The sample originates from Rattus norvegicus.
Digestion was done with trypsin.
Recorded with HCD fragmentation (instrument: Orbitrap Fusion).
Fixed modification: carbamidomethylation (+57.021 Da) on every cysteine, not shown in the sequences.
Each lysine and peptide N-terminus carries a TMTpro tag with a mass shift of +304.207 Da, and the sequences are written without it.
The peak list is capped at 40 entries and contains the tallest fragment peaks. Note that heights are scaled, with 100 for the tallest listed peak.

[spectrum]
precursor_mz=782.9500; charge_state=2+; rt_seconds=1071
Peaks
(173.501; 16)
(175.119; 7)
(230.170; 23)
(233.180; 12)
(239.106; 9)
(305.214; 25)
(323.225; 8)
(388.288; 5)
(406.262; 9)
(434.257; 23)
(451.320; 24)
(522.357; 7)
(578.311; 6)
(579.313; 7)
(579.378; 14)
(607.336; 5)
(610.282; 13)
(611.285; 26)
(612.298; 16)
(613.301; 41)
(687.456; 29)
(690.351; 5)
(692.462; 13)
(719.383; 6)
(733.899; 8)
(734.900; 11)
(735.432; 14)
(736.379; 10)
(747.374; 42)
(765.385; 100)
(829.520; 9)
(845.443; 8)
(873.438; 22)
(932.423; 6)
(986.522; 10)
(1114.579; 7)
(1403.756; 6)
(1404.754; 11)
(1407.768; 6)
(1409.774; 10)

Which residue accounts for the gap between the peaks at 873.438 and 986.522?
Difference 113.084, in line with leucine or isoleucine (L/I) (residue mass 113.084).

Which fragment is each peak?
tag ion 305.214, b1 406.262, y1 451.320, y2 579.378, b3 607.336, y3 692.462, b4 736.379, y4 829.520, a5 845.443, b5 873.438, b6 986.522, b7 1114.579

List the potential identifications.
TSNEHLQK (0.99)

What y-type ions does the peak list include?
y1, y2, y3 and y4.

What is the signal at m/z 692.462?
Peak at m/z 692.462, assigned y3: the last 3 residues (LQK), charge 1+.